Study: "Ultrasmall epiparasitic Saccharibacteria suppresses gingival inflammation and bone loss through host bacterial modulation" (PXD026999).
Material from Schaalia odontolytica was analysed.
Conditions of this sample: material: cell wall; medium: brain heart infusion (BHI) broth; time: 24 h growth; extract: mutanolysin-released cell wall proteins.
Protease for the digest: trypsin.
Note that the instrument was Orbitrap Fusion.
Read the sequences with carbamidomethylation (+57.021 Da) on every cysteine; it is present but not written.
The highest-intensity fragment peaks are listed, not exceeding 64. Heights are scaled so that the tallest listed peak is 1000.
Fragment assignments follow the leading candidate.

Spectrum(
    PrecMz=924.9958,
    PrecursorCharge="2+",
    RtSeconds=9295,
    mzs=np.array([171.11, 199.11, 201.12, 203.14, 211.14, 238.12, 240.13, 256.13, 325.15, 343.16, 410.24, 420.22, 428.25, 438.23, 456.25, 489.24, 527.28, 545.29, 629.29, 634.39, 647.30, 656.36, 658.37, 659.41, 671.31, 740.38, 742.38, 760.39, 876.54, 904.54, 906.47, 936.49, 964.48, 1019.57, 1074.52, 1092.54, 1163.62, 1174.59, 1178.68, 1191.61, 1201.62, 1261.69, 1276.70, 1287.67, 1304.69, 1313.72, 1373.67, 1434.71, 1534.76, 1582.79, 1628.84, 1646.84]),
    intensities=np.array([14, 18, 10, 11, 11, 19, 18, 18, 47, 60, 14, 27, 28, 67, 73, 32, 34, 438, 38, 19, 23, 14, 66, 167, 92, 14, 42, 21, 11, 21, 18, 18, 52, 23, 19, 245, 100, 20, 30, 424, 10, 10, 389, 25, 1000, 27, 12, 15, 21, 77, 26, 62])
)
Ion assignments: y2 (203.14), y6 (545.29), y7 (658.37), y12 (1178.68), b2 (171.11), b6 (671.31), b9 (964.48), b10 (1092.54), b11 (1191.61), b12 (1304.69), b16 (1646.84), y6-H2O (527.28), b10-H2O (1074.52), b11-NH3 (1174.59), b12-NH3 (1287.67), b16-H2O (1628.84), a9 (936.49), a11 (1163.62), a12 (1276.70), internal-PT (199.11), internal-SL (201.12), internal-IP (211.14), internal-PTG-H2O (238.12), internal-PTG (256.13), internal-PTGS (343.16), internal-PTGSL (456.25), internal-PPVQVI (634.39)
Peptide: LGDDNRPPVQVIPTGSLA
Reliability: probable, 90%
Formula: C80H133N23O27; Precursor error: +1.6 ppm; Bond coverage: 7 of 17; From protein: Protein RecA (recA, A0A0V8RRN1); Organism: Schaalia odontolytica; Measured neutral mass: 1847.977 Da; Cleavage: one end was not made by the enzyme; Order not fixed by the main ion series: L1-G2, D3-R6, P7-V9, P13-S16, L17-A18